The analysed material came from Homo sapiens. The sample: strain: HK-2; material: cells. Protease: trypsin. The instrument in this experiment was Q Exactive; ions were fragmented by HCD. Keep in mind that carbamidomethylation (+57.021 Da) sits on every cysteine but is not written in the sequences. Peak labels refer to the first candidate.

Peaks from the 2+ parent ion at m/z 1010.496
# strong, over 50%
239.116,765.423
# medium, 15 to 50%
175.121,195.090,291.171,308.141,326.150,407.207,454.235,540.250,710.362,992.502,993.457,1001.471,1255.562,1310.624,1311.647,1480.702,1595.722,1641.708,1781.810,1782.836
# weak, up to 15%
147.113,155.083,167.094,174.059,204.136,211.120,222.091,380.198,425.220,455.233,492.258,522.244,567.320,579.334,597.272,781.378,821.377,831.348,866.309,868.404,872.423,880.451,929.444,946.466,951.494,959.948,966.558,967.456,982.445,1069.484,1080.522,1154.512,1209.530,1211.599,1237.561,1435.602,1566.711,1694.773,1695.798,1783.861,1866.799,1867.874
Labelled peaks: 147.11 -> y1; 204.14 -> y2; 211.12 -> a2; 239.12 -> b2; 291.17 -> y3; 308.14 -> b3-18; 326.15 -> b3; 407.21 -> b4-18; 425.22 -> b4; 454.24 -> y4; 522.24 -> b5-18; 540.25 -> b5; 567.32 -> y5; 597.27 -> b6; 710.36 -> b7; 765.42 -> y7; 880.45 -> y8; 951.49 -> y9; 959.95 -> y18^2; 1001.47 -> p-18^2; 1069.48 -> b10; 1080.52 -> y10; 1237.56 -> b12-18; 1255.56 -> b12; 1310.62 -> y12; 1480.70 -> y14; 1566.71 -> b15; 1595.72 -> y15; 1781.81 -> y17
Likeliest peptide: THSVN(deam)GITEEADPTIYSGK (0.99)
Mods: deamidation on N5 | Molecular formula: C86H134N22O34 | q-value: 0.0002 | Protein's organism: Homo sapiens | Measured neutral mass: 2018.977 Da | Residues the ladder does not order: T8-E9, P13-T14